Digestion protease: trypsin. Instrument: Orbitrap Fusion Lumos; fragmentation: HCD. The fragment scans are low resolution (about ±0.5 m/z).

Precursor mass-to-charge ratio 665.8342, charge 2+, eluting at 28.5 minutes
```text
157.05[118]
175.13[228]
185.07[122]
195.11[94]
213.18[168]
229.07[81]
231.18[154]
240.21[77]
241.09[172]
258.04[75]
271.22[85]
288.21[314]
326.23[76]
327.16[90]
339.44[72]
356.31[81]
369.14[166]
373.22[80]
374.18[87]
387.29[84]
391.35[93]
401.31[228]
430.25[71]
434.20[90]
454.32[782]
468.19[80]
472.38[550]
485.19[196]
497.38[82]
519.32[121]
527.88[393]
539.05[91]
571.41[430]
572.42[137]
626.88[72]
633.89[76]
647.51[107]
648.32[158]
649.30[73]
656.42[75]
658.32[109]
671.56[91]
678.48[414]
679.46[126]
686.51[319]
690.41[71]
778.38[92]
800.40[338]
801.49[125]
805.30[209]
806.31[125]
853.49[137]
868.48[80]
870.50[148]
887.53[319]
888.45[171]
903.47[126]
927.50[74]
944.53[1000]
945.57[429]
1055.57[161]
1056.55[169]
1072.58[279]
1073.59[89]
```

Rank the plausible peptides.
EEQGSNDVAIIR (firm)

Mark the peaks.
ion	m/z
y1-18	157.05
y1	175.13
a2	231.18
b2-18	241.09
y2-17	271.22
y2	288.21
b3-18	369.14
b3	387.29
y3	401.31
y4-18	454.32
y4	472.38
y5	571.41
y5 isotope	572.42
y6	686.51
y7	800.40
y7 isotope	801.49
y8-17	870.50
y8	887.53
y8 isotope	888.45
y9-17	927.50
y9	944.53
y9 isotope	945.57
y10-17	1055.57
y10	1072.58
y10 isotope	1073.59